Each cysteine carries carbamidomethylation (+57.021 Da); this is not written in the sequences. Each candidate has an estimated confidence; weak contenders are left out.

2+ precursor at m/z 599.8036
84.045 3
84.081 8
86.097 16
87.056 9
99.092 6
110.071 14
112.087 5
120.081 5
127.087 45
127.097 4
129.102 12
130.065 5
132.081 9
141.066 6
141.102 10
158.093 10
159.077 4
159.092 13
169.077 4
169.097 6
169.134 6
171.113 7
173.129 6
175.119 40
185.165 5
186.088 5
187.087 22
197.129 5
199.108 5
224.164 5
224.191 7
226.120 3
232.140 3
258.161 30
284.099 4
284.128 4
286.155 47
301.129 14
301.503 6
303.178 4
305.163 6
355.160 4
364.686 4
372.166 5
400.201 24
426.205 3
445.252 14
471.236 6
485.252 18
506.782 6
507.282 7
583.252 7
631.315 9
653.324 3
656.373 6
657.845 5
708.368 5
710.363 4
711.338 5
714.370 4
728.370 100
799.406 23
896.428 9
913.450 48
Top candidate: VWNAPGEAAQR (confident)
Modifications: none
Precursor mass error: +3.0 ppm
Backbone bonds with an ion: 7 of 10
Precursor neutral mass: 1197.593 Da
Order not shown by the fragments: V1-W2, G6-E7
Peak annotations:
84.045: immonium E-H2O
87.056: immonium N
112.087: immonium R-NH3
141.102: AP-CO internal
158.093: y1-NH3
159.092: immonium W
169.097: AP internal
175.119: y1
186.088: NA internal
226.120: APG internal
258.161: a2
286.155: b2
301.129: WN internal
303.178: y2
355.160: APGE internal
364.686: y7(2+)
372.166: WNA internal
400.201: b3
445.252: y4
471.236: b4
631.315: y6
710.363: y7-H2O
711.338: y7-NH3
728.370: y7
799.406: y8
896.428: b9
913.450: y9

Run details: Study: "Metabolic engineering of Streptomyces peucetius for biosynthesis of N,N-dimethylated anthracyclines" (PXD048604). The sample was prepared from Streptomyces peucetius subsp. caesius. Proteolysis was carried out with trypsin. Run on Q Exactive HF, fragmented with HCD.